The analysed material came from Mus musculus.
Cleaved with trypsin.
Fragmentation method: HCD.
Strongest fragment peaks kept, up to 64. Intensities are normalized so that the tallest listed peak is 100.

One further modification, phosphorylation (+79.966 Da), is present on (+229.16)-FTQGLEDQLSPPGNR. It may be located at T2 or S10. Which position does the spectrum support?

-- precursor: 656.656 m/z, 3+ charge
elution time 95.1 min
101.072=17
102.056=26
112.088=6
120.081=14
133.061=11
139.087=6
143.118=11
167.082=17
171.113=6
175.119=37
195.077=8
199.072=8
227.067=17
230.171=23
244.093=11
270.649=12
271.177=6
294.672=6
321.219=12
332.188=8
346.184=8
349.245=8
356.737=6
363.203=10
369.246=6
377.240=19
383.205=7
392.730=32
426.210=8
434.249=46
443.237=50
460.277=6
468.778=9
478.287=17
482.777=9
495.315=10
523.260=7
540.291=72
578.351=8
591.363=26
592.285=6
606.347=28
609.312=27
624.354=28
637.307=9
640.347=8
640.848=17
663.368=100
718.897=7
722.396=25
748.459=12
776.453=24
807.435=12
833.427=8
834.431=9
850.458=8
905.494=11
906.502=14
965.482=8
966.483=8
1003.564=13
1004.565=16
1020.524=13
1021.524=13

Evidence: b3 at 606.347, b4 at 663.368 and b5 at 776.453. Fits S10. Does not fit T2. The site is S10: (+229.16)-FTQGLEDQLS(+79.97)PPGNR.

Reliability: firm
Fragment annotation: 663.368 -> b4 | 540.291 -> y5 | 443.237 -> y4 | 175.119 -> y1 | 606.347 -> b3 | 609.312 -> y6-H3PO4 | 102.056 -> immonium E | 722.396 -> y7-H3PO4 | 776.453 -> b5 | 230.171 -> tag ion | 377.240 -> b1 | 101.072 -> immonium Q | 478.287 -> b2 | 120.081 -> immonium F | 1021.524 -> b7 M+1 | 1020.524 -> b7 | 748.459 -> a5 | 270.649 -> y5(2+) | 905.494 -> b6 | 143.118 -> internal-GL-CO | 244.093 -> internal-DQ | 966.483 -> y9-H3PO4 M+1 | 965.482 -> y9-H3PO4 | 349.245 -> a1 | 426.210 -> y4-NH3 | 346.184 -> y3 | 850.458 -> y8-H3PO4 | 578.351 -> a3 | 523.260 -> y5-NH3 | 460.277 -> b2-H2O | 171.113 -> internal-GL | 112.088 -> immonium R-NH3